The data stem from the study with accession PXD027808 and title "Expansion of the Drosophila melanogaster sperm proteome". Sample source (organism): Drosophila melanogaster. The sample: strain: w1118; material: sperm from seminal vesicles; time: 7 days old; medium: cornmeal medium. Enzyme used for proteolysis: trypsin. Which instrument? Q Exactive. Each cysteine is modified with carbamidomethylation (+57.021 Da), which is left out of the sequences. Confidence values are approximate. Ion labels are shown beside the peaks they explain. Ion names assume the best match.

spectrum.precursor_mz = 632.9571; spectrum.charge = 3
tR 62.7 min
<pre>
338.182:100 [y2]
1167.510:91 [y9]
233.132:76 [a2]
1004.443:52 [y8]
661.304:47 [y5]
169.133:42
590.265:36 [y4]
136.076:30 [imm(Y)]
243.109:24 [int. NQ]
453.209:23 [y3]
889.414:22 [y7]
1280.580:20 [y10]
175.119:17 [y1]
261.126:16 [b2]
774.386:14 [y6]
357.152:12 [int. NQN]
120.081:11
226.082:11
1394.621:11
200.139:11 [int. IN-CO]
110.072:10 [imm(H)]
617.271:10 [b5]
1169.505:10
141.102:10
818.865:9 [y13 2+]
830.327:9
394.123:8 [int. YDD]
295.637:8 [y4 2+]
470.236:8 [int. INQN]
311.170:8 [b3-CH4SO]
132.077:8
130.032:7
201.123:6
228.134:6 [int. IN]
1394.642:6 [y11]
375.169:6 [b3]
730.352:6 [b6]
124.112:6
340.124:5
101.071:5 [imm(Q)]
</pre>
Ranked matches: {"M(ox)INQNIYDDIAHDYR": "almost certain"}
Elemental formula: C81H121N23O28S; Bond coverage: 13 of 14; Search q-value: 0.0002; Source protein: Uncharacterized protein, isoform B (Dmel\CG9313, A0A0B4LG18); Species: Drosophila melanogaster; Neutral mass: 1895.849 Da; Residues the ladder does not order: M1-I2